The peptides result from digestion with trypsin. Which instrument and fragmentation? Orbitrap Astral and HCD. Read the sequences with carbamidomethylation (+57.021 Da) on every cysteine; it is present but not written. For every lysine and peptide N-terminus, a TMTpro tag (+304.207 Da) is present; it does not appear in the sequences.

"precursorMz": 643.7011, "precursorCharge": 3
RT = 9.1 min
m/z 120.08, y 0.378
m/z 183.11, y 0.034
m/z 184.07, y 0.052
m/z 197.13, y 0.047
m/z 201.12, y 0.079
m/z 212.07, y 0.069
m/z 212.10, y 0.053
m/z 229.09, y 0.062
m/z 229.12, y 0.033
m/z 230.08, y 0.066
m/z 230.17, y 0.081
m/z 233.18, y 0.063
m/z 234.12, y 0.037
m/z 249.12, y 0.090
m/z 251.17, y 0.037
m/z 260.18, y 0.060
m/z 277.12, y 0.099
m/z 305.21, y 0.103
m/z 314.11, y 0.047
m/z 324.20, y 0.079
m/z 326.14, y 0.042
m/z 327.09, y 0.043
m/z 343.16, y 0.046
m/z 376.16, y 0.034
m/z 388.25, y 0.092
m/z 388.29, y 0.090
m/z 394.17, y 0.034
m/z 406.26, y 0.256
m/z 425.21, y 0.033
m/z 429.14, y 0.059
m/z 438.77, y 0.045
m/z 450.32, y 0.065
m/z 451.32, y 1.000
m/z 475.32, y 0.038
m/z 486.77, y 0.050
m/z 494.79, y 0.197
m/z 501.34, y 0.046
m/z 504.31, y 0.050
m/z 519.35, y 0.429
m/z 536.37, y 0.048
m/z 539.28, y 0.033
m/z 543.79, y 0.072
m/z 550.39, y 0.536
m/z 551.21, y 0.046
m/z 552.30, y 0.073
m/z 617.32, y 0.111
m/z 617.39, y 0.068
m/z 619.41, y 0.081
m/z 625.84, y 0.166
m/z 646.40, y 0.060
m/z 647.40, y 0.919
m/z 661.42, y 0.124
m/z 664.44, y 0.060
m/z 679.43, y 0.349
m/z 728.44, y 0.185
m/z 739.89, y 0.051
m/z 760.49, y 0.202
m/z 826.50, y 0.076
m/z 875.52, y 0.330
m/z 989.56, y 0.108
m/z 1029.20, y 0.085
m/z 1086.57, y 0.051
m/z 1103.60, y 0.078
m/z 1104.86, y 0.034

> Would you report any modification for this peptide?
No, nothing to report.

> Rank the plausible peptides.
1) TLQLDNNFEVK [0.99]

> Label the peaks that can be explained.
y1 = 451.32, y2 = 550.39, y3 = 679.43, y4 = 826.50, b1 = 406.26, b2 = 519.35, b3 = 647.40, b4 = 760.49, b5 = 875.52, b6 = 989.56, b7 = 1103.60, y3-H2O = 661.42, b2-H2O = 501.34, b7-NH3 = 1086.57, a3 = 619.41, internal LD-CO = 201.12, internal NN = 229.09, internal LD = 229.12, internal DN = 230.08, internal FE-CO = 249.12, internal FE = 277.12, internal LDN = 343.16, internal NNF = 376.16, immonium F = 120.08, tag ion = 305.21